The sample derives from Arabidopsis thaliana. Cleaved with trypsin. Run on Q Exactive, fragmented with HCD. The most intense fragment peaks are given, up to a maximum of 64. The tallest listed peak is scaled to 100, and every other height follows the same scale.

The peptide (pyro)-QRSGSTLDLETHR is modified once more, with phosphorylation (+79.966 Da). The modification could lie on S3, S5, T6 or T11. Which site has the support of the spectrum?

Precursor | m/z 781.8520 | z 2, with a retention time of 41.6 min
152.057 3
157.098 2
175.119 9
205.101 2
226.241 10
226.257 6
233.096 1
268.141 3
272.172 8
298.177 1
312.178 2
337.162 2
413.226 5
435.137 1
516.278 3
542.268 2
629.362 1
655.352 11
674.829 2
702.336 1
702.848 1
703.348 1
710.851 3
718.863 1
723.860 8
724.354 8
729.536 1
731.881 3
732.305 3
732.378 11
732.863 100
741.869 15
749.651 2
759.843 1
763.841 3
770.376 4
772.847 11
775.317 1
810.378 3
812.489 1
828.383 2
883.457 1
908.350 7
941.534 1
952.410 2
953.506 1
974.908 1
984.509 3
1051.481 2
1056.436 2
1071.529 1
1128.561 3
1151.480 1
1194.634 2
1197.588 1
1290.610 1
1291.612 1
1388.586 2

The location is S3: (pyro)-QRS(ph)GSTLDLETHR. When tested against b3 at 435.137 and y10 at 1128.561, the placement at S3 holds and the placement at S5 does not. The ion evidence from b3 at 435.137, y8 at 984.509 and y10 at 1128.561 matches a modified S3 and not a modification on T6. Agreement with y3 at 413.226, y5 at 655.352 and b8 at 908.350 is found for S3 but not for T11.

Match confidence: 0.99
Fragment annotation: {"732.863": "precursor-H3PO4++", "772.847": "precursor-H2O++", "655.352": "y5", "175.119": "y1", "908.350": "b8", "413.226": "y3", "770.376": "y6", "268.141": "b2", "1128.561": "y10", "810.378": "b8-H3PO4", "984.509": "y8", "337.162": "b3-H3PO4", "312.178": "y2", "1388.586": "b12", "542.268": "y4", "435.137": "b3", "883.457": "y7", "1291.612": "b12-H3PO4 13C", "775.317": "b7-H2O", "1290.610": "b12-H3PO4", "1197.588": "y11-H3PO4"}